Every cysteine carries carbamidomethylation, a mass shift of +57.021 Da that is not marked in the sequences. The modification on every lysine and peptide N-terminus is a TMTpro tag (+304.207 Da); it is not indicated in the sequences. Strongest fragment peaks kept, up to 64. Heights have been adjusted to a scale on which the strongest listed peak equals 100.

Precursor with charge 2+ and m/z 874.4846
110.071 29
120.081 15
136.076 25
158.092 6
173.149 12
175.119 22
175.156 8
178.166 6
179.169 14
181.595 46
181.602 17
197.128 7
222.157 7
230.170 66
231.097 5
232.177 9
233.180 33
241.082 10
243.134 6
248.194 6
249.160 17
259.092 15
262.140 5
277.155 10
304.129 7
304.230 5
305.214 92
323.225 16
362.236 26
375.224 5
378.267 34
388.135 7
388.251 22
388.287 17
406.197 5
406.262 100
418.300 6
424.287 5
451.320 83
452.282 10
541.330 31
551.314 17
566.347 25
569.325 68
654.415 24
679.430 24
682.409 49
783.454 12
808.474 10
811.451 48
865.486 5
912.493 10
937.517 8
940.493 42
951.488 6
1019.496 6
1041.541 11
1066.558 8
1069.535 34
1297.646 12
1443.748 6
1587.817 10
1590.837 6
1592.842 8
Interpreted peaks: y1 = 451.320; y2 = 566.347; y3 = 679.430; y4 = 808.474; y5 = 937.517; y6 = 1066.558; b1 = 406.262; b2 = 569.325; b3 = 682.409; b4 = 811.451; b5 = 940.493; b6 = 1069.535; b8 = 1297.646; b2-H2O = 551.314; a1 = 378.267; a2 = 541.330; a3 = 654.415; a4 = 783.454; a5 = 912.493; a6 = 1041.541; precursor-H2O^2 = 865.486; EE-CO internal = 231.097; EE-H2O internal = 241.082; LE internal = 243.134; YL-CO internal = 249.160; EE internal = 259.092; YL internal = 277.155; EEE internal = 388.135; YLE internal = 406.197; immonium Y = 136.076; intact tag = 305.214
Peptide call: TYLEEELDK (near certain, 99%)
Molecular formula: C66[13C]14H128N12[15N]4O26
Precursor mass error: +0.6 ppm
Explained intensity: 64%
Protein match: Kynureninase (Kynu, Q9CXF0)
Observed mass: 1746.955 Da

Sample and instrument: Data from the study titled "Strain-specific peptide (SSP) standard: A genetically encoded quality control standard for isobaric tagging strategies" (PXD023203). Sample origin: Mus musculus. A TMTpro 16-plex reference sample built from liver proteomes of eight genetically divergent mouse strains serves as a standard to measure reporter-ion interference, using peptides carrying strain-specific missense variants. The same mixed standard was injected in triplicate with three acquisition methods (high-resolution MS2, SPS-MS3, real-time-search MS3), each with and without FAIMS ion mobility. Experimental condition: material: liver; mixed channels: liver from 8 mouse strains (129S1/SvImJ, A/J, C57BL/6J, CAST/EiJ, NOD/ShiLtJ, NZO/HlLtJ, PWK/PhJ, WSB/EiJ). Enzymatic digestion was performed using trypsin. Spectra were recorded on Orbitrap Eclipse using HCD fragmentation.